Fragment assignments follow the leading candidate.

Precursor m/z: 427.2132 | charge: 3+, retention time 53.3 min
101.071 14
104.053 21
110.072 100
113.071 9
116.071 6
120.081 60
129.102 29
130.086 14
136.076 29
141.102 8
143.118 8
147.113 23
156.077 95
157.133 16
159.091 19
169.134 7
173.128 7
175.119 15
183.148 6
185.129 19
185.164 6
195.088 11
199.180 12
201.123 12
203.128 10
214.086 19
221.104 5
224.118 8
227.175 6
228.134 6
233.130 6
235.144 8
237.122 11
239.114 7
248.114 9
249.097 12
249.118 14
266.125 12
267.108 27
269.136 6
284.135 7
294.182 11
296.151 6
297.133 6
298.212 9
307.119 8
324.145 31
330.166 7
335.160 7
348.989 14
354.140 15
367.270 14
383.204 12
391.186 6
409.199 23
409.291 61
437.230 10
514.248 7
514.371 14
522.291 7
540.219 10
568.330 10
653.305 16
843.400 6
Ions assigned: 156.077 = y1 +H, 284.135 = y2 +Q, 383.204 = y3 +V, 514.248 = y4 +M, 843.400 = y7 +TDL, 437.230 = b3 +IWH, 653.305 = b5 +TD, 266.125 = y2-H2O, 267.108 = y2-NH3, 330.166 = internal TDL, 354.140 = internal HTD, 540.219 = internal WHTD, 101.071 = imm Q, 104.053 = imm M, 110.072 = imm H, 159.091 = imm W
Top candidate: IWHTDLMVQH
Conf.: confident
Calculated mass: 1278.6179 Da; Error: -0.1 ppm; Share of listed intensity explained: 37%; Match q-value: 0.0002; Neutral mass: 1278.618 Da; Termini: one end was not made by the enzyme; Order taken from the database: I1-H3, T4-D5

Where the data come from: Species: Drosophila melanogaster. The proteins had been digested by trypsin. Instrument: Q Exactive; fragmentation: HCD.